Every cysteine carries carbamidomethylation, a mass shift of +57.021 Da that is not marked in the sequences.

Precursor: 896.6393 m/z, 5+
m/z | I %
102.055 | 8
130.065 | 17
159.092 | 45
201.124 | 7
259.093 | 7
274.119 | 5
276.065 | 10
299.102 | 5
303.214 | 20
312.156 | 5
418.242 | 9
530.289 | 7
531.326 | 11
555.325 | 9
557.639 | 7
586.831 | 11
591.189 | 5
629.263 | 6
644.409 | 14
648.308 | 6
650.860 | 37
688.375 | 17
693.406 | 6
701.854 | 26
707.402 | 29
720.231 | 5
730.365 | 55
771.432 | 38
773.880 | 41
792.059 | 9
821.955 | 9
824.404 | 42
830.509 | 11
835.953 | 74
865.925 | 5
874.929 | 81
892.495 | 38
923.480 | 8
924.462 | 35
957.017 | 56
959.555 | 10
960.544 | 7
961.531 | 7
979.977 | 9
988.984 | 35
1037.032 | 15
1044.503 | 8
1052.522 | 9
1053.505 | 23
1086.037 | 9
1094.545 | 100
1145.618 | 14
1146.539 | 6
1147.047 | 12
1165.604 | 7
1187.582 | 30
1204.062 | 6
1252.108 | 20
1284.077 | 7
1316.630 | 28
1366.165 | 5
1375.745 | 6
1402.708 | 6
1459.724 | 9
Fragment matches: 102.055 -> immonium E; 159.092 -> immonium W; 201.124 -> int(VT); 259.093 -> int(EE); 276.065 -> int(CD); 303.214 -> y2; 418.242 -> y3; 530.289 -> b9²⁺; 531.326 -> y4; 555.325 -> b5; 557.639 -> b14³⁺; 586.831 -> b10²⁺; 591.189 -> int(ECDW); 644.409 -> y5; 650.860 -> b11²⁺; 701.854 -> y12²⁺; 707.402 -> b12²⁺; 730.365 -> y13²⁺; 771.432 -> b13²⁺; 773.880 -> y14²⁺; 792.059 -> b19³⁺; 824.404 -> y15²⁺; 830.509 -> y7; 835.953 -> b14²⁺; 865.925 -> y16-H2O²⁺; 874.929 -> y16²⁺; 892.495 -> b15²⁺; 924.462 -> y17²⁺; 957.017 -> b16²⁺; 959.555 -> y8; 979.977 -> y18-H2O²⁺; 988.984 -> y18²⁺; 1037.032 -> b17²⁺; 1044.503 -> y19-H2O²⁺; 1053.505 -> y19²⁺; 1086.037 -> b18-NH3²⁺; 1094.545 -> b18²⁺; 1145.618 -> y10; 1146.539 -> y20²⁺; 1147.047 -> y20²⁺+i; 1187.582 -> b19²⁺; 1204.062 -> y21²⁺; 1252.108 -> b20²⁺; 1284.077 -> y22²⁺; 1316.630 -> b21²⁺; 1366.165 -> b22²⁺; 1402.708 -> y12; 1459.724 -> y13
Top hit: RGIIDRGQYLQLQELECDWEEVTTSGPCGEESVLLDRK
Estimated probability: 99%
Lower-ranked matches: -
Elemental formula: C190H304N54O67S2
Monoisotopic mass: 4478.1482 Da
Intensity explained: 90%
Backbone bonds with an ion: 26 of 37
From protein: Envoplakin (EVPL, Q92817)
Location: 1705-1742
Species: Homo sapiens
Residues the ladder does not order: R1-D5, R6-Y9, P27-C28, G29-E30, S32-V33, R37-K38

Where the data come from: Sample: Homo sapiens. Digest: trypsin. Dissociation method: HCD.